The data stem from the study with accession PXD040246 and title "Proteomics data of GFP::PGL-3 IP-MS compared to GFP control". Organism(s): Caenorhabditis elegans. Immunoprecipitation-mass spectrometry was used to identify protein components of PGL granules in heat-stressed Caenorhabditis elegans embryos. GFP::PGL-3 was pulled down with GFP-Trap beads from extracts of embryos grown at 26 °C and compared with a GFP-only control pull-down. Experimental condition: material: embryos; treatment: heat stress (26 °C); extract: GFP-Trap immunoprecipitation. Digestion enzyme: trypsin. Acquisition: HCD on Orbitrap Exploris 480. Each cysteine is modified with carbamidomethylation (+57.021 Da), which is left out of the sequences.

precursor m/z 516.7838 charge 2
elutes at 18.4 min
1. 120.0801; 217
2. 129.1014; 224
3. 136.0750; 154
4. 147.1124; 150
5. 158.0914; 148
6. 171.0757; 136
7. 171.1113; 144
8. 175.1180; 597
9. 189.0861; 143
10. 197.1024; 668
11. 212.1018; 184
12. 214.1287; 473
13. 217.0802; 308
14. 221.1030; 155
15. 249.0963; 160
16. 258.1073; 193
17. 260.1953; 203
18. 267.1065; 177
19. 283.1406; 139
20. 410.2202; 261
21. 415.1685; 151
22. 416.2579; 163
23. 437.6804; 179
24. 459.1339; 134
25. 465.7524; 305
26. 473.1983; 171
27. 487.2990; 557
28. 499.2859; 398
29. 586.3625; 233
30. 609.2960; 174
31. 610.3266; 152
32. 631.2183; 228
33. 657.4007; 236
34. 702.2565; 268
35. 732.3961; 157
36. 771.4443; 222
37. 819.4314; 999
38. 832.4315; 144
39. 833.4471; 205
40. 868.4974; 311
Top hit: GRPIGEFTR
P(correct): 98%
Modifications: none
Calculated monoisotopic mass: 1031.5512 Da
Explained intensity: 36%
Bonds covered: 4 of 8
Taxon: Caenorhabditis elegans
Matched peaks: imm F at 120.0801, y1-NH3 at 158.0914, y1 at 175.1180, b2-NH3 at 197.1024, b2 at 214.1287, y7 2+ at 410.2202, y5 at 609.2960, b6 at 610.3266, y7 at 819.4314